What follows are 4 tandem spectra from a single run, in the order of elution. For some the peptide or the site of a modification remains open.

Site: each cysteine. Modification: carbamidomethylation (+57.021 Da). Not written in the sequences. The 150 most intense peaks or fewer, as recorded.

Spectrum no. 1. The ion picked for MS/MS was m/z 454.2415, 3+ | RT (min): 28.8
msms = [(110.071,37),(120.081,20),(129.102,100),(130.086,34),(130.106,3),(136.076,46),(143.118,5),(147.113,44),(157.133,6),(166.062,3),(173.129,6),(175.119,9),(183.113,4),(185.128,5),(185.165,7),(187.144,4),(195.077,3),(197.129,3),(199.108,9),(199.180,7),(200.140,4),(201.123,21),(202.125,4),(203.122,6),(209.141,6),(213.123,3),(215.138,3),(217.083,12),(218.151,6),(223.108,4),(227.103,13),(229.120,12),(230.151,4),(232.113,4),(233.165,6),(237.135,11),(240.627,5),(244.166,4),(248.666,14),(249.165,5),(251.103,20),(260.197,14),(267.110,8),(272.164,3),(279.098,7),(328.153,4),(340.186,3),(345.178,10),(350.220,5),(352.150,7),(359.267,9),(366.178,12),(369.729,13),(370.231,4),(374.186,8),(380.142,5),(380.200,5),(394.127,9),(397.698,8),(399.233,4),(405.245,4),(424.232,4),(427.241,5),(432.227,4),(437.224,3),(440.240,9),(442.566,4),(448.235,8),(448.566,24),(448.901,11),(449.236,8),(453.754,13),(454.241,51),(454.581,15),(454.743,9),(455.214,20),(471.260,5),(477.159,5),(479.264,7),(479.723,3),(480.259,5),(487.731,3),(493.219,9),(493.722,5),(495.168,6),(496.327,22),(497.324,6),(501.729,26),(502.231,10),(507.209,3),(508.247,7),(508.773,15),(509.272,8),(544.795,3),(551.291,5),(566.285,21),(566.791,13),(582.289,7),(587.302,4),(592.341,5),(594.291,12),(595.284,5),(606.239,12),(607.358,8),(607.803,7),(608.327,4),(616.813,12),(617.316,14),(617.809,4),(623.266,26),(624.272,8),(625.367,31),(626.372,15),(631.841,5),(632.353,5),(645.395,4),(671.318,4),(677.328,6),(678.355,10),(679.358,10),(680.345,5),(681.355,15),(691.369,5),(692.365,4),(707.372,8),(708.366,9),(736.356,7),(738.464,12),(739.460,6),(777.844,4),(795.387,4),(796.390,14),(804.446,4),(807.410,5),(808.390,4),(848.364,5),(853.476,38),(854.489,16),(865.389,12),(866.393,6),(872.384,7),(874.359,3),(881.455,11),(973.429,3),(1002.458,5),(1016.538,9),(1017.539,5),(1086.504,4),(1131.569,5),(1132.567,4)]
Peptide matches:
* KTN[Deamidated]YDIEHVIK (confidence 99%)
Mods: deamidation on N3
Molecular formula: C61H97N15O20
Intensity explained: 65%
Peaks accounted for: imm H at 110.071, y1-H2O at 129.102, y1-NH3 at 130.086, y1-H2O 13C at 130.106, imm Y at 136.076, y1 at 147.113, int DI-CO at 201.123, int DI-CO 13C at 202.125, int HV-CO at 209.141, b2-NH3 at 213.123, int TN[Deamidated] at 217.083, int DI at 229.120, b2 at 230.151, int HV at 237.135, y4++ at 248.666, y4++ 13C at 249.165, int N[Deamidated]Y-CO at 251.103, y2 at 260.197, int EH at 267.110, int N[Deamidated]Y at 279.098, b3-NH3 at 328.153, b3 at 345.178, int HVI at 350.220, y3 at 359.267, int EHV at 366.178, y6++ at 369.729, y6++ 13C at 370.231, int TN[Deamidated]Y at 380.142, int N[Deamidated]YD at 394.127, y7++ at 427.241, prec-H2O+++ at 448.235, prec-NH3+++ at 448.566, prec-NH3+++ 13C at 448.901, prec-NH3+++ 13C2 at 449.236, prec+++ at 454.241, int IEHV at 479.264, b8-NH3++ at 493.219, b8-NH3++ 13C at 493.722, y4 at 496.327, b8++ at 501.729, b8++ 13C at 502.231, int N[Deamidated]YDI at 507.209, b4 at 508.247, y8++ at 508.773, y8++ 13C at 509.272, y9++ at 566.285, y9++ 13C at 566.791, b5-NH3 at 606.239, y5-H2O at 607.358, b10++ at 607.803, y10++ at 616.813, y10++ 13C at 617.316, b5 at 623.266, b5 13C at 624.272, y5 at 625.367, y5 13C at 626.372, b6 at 736.356, y6 at 738.464, b7-NH3 at 848.364, y7 at 853.476, b7 at 865.389, b7 13C at 866.393, b8 at 1002.458, y8 at 1016.538, y8 13C at 1017.539, y9 at 1131.569, y9 13C at 1132.567

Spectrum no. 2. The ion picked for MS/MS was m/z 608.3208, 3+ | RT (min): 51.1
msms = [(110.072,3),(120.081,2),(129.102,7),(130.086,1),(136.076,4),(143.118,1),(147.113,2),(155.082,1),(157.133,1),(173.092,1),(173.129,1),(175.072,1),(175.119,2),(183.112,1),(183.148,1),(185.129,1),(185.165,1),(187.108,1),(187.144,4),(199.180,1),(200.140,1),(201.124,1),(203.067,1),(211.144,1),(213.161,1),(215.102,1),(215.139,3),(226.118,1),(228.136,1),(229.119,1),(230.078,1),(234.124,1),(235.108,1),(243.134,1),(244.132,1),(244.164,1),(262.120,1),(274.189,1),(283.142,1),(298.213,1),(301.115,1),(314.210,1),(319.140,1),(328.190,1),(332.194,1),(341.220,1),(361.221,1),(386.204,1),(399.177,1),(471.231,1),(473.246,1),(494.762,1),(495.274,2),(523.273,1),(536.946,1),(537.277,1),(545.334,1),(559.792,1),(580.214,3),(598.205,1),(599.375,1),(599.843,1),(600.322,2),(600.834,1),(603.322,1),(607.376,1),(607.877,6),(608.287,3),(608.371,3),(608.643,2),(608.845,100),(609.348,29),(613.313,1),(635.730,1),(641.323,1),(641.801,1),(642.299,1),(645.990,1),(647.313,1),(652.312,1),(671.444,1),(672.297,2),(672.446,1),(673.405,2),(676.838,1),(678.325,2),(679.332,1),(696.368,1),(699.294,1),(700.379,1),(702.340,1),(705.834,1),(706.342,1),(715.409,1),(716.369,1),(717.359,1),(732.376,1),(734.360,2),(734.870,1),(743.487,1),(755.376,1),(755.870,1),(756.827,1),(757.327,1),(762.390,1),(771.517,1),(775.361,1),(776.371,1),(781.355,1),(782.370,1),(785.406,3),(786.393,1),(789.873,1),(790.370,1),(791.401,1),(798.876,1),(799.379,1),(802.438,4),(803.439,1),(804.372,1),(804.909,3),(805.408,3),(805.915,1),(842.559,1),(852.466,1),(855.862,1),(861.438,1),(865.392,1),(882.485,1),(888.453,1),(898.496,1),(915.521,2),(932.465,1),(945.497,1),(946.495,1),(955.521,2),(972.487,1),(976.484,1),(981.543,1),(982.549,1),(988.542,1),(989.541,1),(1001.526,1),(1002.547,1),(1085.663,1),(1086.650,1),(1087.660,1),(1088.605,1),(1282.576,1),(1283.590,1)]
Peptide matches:
* TLVVKPEDVYAMNPPK with a sodium ion in place of a proton (+21.982 Da); the site is not settled (confidence 90%)
Peaks accounted for: y1-H2O at 129.102, y1-NH3 at 130.086, imm Y at 136.076, y1 at 147.113, a2 at 187.144, b2 at 215.139, y4++ at 228.136, y2 at 244.164, b3 at 314.210, y3 at 341.220, y11++ at 641.801, y11++ 13C at 642.299, y12++ at 705.834, y13++ at 755.376, y14++ at 804.909, y14++ 13C at 805.408, y14++ 13C2 at 805.915, y15++ at 861.438, y11 at 1282.576, y11 13C at 1283.590

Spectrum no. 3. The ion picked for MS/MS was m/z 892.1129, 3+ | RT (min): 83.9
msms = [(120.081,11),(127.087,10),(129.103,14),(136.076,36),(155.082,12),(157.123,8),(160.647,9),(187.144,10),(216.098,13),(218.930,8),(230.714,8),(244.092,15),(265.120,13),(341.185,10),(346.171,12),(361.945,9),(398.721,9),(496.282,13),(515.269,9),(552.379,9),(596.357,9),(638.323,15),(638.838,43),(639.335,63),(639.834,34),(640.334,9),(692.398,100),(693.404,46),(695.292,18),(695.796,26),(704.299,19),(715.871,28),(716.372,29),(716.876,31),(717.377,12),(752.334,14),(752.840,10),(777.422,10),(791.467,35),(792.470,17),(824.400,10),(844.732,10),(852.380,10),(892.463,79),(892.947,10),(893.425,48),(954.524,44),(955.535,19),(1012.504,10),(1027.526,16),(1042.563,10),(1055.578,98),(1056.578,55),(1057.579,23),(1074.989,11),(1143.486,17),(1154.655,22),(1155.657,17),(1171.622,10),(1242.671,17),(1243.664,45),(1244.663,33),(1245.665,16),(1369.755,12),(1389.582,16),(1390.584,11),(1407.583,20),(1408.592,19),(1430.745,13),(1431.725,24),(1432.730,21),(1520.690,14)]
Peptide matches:
* NEDEDSPN[Deamidated]KLYTLVTYVPVTTFK (confidence 70%)
* N[Deamidated]EDEDSPNKLYTLVTYVPVTTFK (confidence 5%)
* another sequence or form (confidence 25%)
Peaks accounted for (top candidate): imm F at 120.081, y1-H2O at 129.103, imm Y at 136.076, a2 at 216.098, b2 at 244.092, int YT at 265.120, int PN[Deamidated]K at 341.185, y4 at 496.282, y6 at 692.398, y6 13C at 693.404, b12-H2O++ at 695.292, b12-NH3++ at 695.796, b12++ at 704.299, b13-NH3++ at 752.334, b13-NH3++ 13C at 752.840, y7 at 791.467, y7 13C at 792.470, b15-NH3++ at 852.380, y8 at 954.524, y8 13C at 955.535, y9 at 1055.578, y9 13C at 1056.578, y9 13C2 at 1057.579, b10 at 1143.486, y10 at 1154.655, y10 13C at 1155.657, b12-H2O at 1389.582, b12-H2O 13C at 1390.584, b12 at 1407.583, b12 13C at 1408.592, b13 at 1520.690

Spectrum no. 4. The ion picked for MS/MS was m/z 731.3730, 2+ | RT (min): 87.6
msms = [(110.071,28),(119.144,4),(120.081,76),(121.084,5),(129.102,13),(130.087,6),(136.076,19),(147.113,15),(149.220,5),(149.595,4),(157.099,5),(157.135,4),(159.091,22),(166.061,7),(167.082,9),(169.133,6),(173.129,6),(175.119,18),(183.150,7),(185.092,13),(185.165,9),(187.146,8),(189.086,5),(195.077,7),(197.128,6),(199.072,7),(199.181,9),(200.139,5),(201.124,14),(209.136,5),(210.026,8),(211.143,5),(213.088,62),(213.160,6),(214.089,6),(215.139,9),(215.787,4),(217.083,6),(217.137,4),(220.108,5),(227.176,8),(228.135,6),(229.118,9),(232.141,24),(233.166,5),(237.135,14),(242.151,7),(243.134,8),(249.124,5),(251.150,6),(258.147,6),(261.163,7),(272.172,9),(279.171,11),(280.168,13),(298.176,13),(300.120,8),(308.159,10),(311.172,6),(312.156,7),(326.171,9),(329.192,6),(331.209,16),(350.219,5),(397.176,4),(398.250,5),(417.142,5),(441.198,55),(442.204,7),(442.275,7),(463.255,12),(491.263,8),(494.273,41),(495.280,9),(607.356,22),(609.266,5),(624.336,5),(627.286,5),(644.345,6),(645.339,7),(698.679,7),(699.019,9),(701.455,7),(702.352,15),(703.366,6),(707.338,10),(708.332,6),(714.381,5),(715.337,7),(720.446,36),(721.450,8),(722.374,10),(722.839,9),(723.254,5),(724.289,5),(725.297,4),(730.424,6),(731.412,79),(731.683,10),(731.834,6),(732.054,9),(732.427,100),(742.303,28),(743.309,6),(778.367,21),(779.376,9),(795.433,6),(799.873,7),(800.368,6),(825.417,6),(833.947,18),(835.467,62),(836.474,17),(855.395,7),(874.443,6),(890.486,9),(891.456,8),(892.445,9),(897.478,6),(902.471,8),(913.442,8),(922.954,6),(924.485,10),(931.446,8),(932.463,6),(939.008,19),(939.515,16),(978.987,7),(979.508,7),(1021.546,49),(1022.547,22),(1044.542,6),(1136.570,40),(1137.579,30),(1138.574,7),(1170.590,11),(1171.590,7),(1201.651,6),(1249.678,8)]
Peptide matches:
* [Delta:H(2)C(2)]-EGLDWDLIYVGR (confidence 90%)
Mods: an acetaldehyde adduct on the N-terminus
Intensity explained: 44%
Peaks accounted for: int VG-CO at 129.102, imm Y at 136.076, int VG at 157.099, imm W at 159.091, y1 at 175.119, a2 at 185.092, b2-H2O at 195.077, int LI-CO at 199.181, int LD-CO at 201.124, b2 at 213.088, b2 13C at 214.089, int LI at 227.176, int LD at 229.118, y2 at 232.141, a3 at 298.176, b3-H2O at 308.159, b3 at 326.171, y3 at 331.209, int DWD at 417.142, b4 at 441.198, b4 13C at 442.204, y4 at 494.273, y4 13C at 495.280, y5 at 607.356, b5-H2O at 609.266, b5 at 627.286, y11-NH3++ at 645.339, y6 at 720.446, y6 13C at 721.450, prec-H2O++ at 722.374, b6-H2O at 724.289, b6-H2O 13C at 725.297, b6 at 742.303, b6 13C at 743.309, y7 at 835.467, y7 13C at 836.474, b7 at 855.395, y8 at 1021.546, y8 13C at 1022.547, y9 at 1136.570, y9 13C at 1137.579, y9 13C2 at 1138.574

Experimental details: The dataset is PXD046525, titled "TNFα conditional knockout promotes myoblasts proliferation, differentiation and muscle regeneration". Sample source (organism): Mus musculus. The sample: material: primary myoblasts; genotype: floxed control (Tnf flox); time: 2 days differentiation; extract: nuclear protein fraction. The sample was digested using trypsin. Fragmentation was carried out by HCD, with Orbitrap Exploris 480 as the instrument.